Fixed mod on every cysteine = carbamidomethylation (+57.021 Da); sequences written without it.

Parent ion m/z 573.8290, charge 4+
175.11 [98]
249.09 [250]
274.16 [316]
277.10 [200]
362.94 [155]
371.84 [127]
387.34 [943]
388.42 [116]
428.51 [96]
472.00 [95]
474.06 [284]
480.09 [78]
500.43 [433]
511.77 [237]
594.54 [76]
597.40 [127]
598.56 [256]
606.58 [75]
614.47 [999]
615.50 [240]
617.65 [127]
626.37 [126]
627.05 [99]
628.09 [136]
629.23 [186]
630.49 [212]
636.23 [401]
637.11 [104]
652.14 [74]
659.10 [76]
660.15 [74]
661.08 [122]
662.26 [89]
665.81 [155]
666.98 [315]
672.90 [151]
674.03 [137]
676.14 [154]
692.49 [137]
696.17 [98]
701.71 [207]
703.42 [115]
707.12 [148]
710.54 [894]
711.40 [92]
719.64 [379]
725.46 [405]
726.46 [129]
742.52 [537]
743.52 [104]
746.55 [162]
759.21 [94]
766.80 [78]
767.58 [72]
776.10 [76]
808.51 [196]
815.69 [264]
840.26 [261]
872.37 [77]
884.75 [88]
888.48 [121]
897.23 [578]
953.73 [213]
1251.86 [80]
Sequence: YIFTSLDKPSVVSLQNLIVR
Confidence: 0.99
PTMs: none | Explained intensity: 61% | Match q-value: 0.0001 | Measured neutral mass: 2291.287 Da | Stretches of unproven order: Y1-I2, F3-T4, S5-L6, D7-V11
Labelled peaks:
614.47 y5
387.34 y3
710.54 y19+++ or b13-H2O++
897.23 b16++
742.52 y6
500.43 y4
725.46 b6
719.64 b13++
274.16 y2
666.98 b12-H2O++ or y18-H2O+++
840.26 b15++
615.50 y5 isotope
953.73 b17++
277.10 b2
676.14 b12++
672.90 y18+++
726.46 b6 isotope
371.84 y6++
597.40 y5-NH3
626.37 b11++
388.42 y3 isotope
743.52 y6 isotope
175.11 y1
428.51 y7++
472.00 y8++
884.75 y16++
1251.86 b11

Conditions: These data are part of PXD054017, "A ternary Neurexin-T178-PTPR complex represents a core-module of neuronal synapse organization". Species in the dataset: Mus musculus and Rattus norvegicus. Proteins were proteolysed with trypsin. Precursors were fragmented using CID. MS2 resolution: low (0.5 m/z tolerance).